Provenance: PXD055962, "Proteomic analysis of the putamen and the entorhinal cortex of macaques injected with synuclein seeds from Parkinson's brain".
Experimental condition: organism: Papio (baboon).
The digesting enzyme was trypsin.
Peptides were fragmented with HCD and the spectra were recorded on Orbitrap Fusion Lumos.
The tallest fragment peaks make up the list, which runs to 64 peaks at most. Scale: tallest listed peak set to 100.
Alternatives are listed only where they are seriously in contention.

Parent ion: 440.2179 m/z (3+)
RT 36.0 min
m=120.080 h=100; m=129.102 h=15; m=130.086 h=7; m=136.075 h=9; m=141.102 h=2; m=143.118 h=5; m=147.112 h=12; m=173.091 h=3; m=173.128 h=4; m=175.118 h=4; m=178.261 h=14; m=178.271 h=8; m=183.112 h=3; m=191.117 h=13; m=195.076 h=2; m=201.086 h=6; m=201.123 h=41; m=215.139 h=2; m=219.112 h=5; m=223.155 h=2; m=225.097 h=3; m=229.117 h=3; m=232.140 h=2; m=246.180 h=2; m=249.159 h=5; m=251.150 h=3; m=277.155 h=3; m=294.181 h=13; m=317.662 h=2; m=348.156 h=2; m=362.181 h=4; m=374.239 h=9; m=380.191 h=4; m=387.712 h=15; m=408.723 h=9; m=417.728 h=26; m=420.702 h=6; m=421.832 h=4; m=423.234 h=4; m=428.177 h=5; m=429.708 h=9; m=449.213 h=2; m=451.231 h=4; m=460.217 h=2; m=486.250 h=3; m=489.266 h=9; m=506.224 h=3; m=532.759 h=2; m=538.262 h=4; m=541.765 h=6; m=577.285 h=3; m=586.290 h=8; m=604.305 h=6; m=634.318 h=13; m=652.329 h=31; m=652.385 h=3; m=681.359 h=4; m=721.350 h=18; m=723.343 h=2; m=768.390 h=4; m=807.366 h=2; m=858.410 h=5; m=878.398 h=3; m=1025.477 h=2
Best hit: FAELHSPNEFK
Match probability: 99%
Formula: C61H87N15O18
Calculated monoisotopic mass: 1317.6354 Da
Matched intensity: 53%
Neutral mass: 1317.632 Da
Residues whose order the peaks leave open: P7-E9
Fragment matches:
m=120.080 h=100 imm F; m=129.102 h=15 y1-H2O; m=130.086 h=7 y1-NH3; m=136.075 h=9 ?; m=141.102 h=2 ?; m=143.118 h=5 ?; m=147.112 h=12 y1; m=173.091 h=3 int AE-CO; m=173.128 h=4 ?; m=175.118 h=4 ?; m=178.261 h=14 ?; m=178.271 h=8 ?; m=183.112 h=3 ?; m=191.117 h=13 a2; m=195.076 h=2 ?; m=201.086 h=6 int AE; m=201.123 h=41 ?; m=215.139 h=2 ?; m=219.112 h=5 b2; m=223.155 h=2 int LH-CO; m=225.097 h=3 int HS; m=229.117 h=3 ?; m=232.140 h=2 ?; m=246.180 h=2 ?; m=249.159 h=5 ?; m=251.150 h=3 int LH; m=277.155 h=3 y2-NH3; m=294.181 h=13 y2; m=317.662 h=2 y5++; m=348.156 h=2 b3; m=362.181 h=4 int ELH-H2O; m=374.239 h=9 ?; m=380.191 h=4 int ELH; m=387.712 h=15 ?; m=408.723 h=9 ?; m=417.728 h=26 ?; m=420.702 h=6 y7-H2O++; m=421.832 h=4 ?; m=423.234 h=4 ?; m=428.177 h=5 int SPNE; m=429.708 h=9 y7++; m=449.213 h=2 ?; m=451.231 h=4 int AELH; m=460.217 h=2 ?; m=486.250 h=3 y8++; m=489.266 h=9 ?; m=506.224 h=3 ?; m=532.759 h=2 ?; m=538.262 h=4 ?; m=541.765 h=6 y9-H2O++; m=577.285 h=3 y10-H2O++; m=586.290 h=8 y10++; m=604.305 h=6 ?; m=634.318 h=13 y5; m=652.329 h=31 ?; m=652.385 h=3 ?; m=681.359 h=4 ?; m=721.350 h=18 y6; m=723.343 h=2 ?; m=768.390 h=4 ?; m=807.366 h=2 ?; m=858.410 h=5 y7; m=878.398 h=3 ?; m=1025.477 h=2 ?